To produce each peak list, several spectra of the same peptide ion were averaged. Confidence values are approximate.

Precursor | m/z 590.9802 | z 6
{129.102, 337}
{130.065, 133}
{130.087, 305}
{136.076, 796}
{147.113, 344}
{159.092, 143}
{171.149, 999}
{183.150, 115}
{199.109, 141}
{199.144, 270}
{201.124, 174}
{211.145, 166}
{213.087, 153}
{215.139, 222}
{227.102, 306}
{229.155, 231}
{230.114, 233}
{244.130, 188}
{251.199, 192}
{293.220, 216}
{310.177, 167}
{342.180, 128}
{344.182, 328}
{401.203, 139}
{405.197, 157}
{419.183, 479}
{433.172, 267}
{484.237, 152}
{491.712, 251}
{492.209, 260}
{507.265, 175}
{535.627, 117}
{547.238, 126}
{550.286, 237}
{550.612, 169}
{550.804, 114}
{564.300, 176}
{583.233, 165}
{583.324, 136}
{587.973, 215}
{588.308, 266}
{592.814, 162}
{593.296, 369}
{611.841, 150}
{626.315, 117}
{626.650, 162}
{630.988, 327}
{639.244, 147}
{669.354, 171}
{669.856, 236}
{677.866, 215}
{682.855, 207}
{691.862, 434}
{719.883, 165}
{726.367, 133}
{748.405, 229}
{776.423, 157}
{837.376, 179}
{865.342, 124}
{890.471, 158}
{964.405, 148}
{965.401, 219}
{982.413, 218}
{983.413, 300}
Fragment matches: y1 (147.11), y2 (310.18), y3²⁺ (199.11), y4 (484.24), y6 (726.37), y10²⁺ (611.84), y11²⁺ (669.35), y12²⁺ (719.88), y13²⁺ (776.42), y15²⁺ (890.47), b10²⁺ (564.30), b14²⁺ (748.41), b16³⁺ (587.97), b17³⁺ (630.99), y1-H2O (129.10), y1-NH3 (130.09), Imm-Y (136.08), b16³⁺ isotope (588.31), y11²⁺ isotope (669.86)
Call: IADRGDRPFVLGPTHEEVITDLIRNELSSYK (90%)
Formula: C156H250N44O50 | Monoisotopic mass: 3539.8372 Da | Bond coverage: 13 of 30 | Order not fixed by the main ion series: I1-V10, L11-T14, H15-E16, L22-N25, E26-L27

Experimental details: Organism(s): Escherichia coli. Which fragmentation method? HCD.